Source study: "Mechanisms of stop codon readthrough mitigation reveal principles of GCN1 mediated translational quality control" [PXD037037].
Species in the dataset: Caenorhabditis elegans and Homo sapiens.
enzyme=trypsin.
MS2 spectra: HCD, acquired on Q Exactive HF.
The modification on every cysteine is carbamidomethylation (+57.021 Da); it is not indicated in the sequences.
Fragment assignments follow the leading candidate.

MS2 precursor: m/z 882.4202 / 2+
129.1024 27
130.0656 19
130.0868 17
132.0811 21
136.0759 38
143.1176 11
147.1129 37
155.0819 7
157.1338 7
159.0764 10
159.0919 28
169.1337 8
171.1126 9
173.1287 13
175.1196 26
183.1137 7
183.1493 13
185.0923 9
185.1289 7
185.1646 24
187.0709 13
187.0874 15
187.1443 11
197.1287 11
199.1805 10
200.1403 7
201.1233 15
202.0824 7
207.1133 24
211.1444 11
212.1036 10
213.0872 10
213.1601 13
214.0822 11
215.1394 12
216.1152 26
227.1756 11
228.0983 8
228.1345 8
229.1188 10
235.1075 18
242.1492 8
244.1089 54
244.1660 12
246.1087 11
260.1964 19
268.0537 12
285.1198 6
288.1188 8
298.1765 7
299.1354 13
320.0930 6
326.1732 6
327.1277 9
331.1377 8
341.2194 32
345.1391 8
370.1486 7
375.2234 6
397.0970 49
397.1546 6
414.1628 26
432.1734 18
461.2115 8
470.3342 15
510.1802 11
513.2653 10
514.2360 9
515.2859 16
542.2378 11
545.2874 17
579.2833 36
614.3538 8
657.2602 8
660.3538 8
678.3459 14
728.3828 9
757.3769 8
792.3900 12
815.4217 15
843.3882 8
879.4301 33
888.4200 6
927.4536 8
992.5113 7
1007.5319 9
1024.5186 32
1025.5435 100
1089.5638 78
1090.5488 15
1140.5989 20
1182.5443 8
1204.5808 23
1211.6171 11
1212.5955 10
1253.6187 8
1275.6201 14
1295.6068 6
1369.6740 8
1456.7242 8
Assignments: 129.1024: y1-H2O, 130.0868: y1-NH3, 147.1129: y1, 159.0919: Imm-W, 216.1152: a2, 228.0983: SGT-H2O internal, 244.1089: b2, 246.1087: SGT internal, 260.1964: y2, 288.1188: TAD internal, 298.1765: PLS internal, 320.0930: GM(ox)D internal, 326.1732: DPL internal, 331.1377: b3, 345.1391: GTAD internal, 370.1486: b4-H2O, 375.2234: y3, 515.2859: y5-CH4SO, 542.2378: b6-H2O, 545.2874: y10(2+), 579.2833: y5, 614.3538: y6-CH4SO, 657.2602: b7-H2O, 678.3459: y6, 792.3900: y7, 815.4217: y8-CH4SO, 879.4301: y8, 992.5113: y9, 1089.5638: y10, 1204.5808: y11, 1275.6201: y12, 1456.7242: y15-CH4SO
First choice: GWSGTADPLSNVGM(ox)DLK
Confidence in the match: 99%
Modified residues: oxidation on M14; Molecular formula: C75H118N20O27S; Calculated mass: 1762.8196 Da; Bond coverage: 13 of 16; From protein: NADH dehydrogenase [ubiquinone] iron-sulfur protein 4, mitochondrial (lpd-5, Q9N4L8); Cleavage: one end was not made by the enzyme